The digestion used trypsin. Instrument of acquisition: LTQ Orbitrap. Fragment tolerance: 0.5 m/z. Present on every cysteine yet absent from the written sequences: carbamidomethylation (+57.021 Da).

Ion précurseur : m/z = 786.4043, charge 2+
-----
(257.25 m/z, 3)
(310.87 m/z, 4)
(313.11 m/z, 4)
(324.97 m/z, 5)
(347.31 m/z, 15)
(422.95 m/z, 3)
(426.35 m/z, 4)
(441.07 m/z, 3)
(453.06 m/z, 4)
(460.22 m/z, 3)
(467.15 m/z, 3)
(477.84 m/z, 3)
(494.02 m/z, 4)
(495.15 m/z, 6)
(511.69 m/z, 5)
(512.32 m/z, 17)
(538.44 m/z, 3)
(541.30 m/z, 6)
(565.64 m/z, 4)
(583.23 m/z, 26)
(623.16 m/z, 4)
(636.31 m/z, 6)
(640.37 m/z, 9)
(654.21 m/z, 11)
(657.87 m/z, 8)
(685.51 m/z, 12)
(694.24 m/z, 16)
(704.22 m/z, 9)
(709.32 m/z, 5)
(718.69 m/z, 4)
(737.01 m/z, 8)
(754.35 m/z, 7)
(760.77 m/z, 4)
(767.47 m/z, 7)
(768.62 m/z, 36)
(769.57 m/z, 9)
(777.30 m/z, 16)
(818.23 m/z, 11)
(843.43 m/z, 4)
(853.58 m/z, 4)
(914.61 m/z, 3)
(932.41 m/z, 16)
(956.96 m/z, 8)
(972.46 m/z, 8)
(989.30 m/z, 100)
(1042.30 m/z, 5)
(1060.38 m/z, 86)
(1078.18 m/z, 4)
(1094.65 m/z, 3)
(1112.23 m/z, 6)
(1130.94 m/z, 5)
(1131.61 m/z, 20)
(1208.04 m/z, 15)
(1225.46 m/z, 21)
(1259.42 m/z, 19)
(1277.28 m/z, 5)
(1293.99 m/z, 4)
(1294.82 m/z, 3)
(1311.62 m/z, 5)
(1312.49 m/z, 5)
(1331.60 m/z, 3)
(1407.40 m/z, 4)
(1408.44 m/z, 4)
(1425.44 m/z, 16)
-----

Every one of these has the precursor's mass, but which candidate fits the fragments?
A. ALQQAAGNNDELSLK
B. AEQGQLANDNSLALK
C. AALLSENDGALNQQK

It is A, ALQQAAGNNDELSLK. Matched b and y fragment ions: 22 for A, 3 for B and 2 for C.

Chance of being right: 0.99
Matched peaks: 313.11 b3; 347.31 y3; 441.07 b4; 460.22 y4; 512.32 b5; 583.23 b6; 623.16 b7-NH3; 640.37 b7; 685.51 y13-H2O^2; 694.24 y13^2; 704.22 y6; 754.35 b8; 777.30 prec-H2O^2; 818.23 y7; 932.41 y8; 972.46 y9-NH3; 989.30 y9; 1042.30 y10-H2O; 1060.38 y10; 1112.23 b11; 1131.61 y11; 1225.46 b12; 1259.42 y12; 1425.44 b14